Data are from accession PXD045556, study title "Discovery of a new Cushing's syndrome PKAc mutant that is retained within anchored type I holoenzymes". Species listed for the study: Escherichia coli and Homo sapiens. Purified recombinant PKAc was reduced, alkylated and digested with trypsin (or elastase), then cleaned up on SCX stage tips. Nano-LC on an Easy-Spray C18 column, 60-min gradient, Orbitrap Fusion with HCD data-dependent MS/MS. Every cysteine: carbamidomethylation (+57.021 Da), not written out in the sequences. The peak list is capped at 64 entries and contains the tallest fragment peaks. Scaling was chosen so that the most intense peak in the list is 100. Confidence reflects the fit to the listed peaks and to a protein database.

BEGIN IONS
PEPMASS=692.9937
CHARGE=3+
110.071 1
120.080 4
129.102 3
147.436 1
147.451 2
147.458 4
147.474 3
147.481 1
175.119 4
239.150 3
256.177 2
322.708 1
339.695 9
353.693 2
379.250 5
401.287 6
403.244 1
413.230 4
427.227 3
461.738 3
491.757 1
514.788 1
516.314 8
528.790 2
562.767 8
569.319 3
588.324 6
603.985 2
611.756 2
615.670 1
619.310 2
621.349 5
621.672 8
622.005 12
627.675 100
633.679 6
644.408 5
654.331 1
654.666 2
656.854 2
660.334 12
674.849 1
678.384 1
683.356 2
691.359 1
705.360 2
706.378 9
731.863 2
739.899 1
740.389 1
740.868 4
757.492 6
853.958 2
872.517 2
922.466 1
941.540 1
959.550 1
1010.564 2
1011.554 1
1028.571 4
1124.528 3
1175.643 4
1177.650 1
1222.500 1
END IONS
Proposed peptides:
  VRFPS(+79.97)HFS(+79.97)SDLKDLLR: fairly high
  VRFPS(+79.97)HFSS(+79.97)DLKDLLR: very low
The site of the modification is ambiguous.
Order taken from the database: V1-R2, P4-S8
Annotation (top candidate): parent-98(3+) = 660.33; b6-98 = 706.38; y4 = 516.31; y3 = 401.29; y6 = 757.49; y10-98(2+) = 588.32; y5 = 644.41; y6(2+) = 379.25; y9-98 = 1028.57; y10-98 = 1175.64; b2-17(2+) = 120.08; y1 = 175.12; b7-98(2+) = 427.23; b5-98 = 569.32; b2-17 = 239.15; b10-98(2+) = 611.76; y11-98(2+) = 656.85; y7 = 872.52; b6-98(2+) = 353.69; b2 = 256.18; y8 = 959.55; y8-18 = 941.54; b3 = 403.24; b10-98 = 1222.50; y5(2+) = 322.71; y9-98(2+) = 514.79; H immonium = 110.07